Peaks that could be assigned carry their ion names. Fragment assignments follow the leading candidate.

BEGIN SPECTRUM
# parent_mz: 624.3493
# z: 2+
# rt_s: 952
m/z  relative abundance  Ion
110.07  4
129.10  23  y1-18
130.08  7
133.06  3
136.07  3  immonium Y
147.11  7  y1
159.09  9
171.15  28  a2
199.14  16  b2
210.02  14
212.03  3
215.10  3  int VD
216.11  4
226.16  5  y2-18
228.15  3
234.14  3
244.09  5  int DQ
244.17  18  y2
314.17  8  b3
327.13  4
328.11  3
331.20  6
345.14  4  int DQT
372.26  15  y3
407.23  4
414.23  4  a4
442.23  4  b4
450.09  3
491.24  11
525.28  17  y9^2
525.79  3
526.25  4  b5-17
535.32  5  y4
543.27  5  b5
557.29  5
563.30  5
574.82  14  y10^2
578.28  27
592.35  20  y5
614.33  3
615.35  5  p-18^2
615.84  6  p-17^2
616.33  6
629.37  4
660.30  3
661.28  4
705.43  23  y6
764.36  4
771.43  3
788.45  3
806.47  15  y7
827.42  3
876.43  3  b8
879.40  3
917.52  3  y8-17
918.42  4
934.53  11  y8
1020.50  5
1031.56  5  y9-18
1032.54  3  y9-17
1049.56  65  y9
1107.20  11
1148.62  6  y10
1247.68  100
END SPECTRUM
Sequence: VVDQTLGYKPK
Probability: 90%
Monoisotopic mass: 1246.6921 Da; Matched intensity: 56%; Bond coverage: 10 of 10; Observed mass: 1246.684 Da

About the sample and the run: The sample is from Bacillus thuringiensis. Digestion enzyme: trypsin. Analysis was carried out on TripleTOF 6600.